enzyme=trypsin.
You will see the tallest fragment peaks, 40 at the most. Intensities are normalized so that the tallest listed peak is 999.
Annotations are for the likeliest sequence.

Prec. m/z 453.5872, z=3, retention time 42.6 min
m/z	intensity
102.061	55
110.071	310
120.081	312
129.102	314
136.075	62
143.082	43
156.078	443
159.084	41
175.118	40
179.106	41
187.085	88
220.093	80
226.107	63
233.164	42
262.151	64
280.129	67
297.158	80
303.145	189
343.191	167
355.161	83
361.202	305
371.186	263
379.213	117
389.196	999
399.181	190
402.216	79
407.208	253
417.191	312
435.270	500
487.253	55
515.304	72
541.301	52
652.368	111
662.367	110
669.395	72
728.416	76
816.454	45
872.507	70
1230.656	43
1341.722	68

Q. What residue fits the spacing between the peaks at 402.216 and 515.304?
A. The gap is 113.088, which matches leucine or isoleucine (L/I), residue mass 113.084.

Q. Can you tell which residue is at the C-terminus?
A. Histidine, written H.

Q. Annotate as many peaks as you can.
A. 156.08: y1 +H; 303.15: y2 +F; 402.22: y3 +V; 515.30: y4 +L; 662.37: y5 +F; 872.51: y7 +PL; 1230.66: y10 +DDK; 487.25: b4; 110.07: imm. H; 120.08: imm. F

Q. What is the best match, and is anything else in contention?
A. {"KDDKPLFLVFH": "99%"}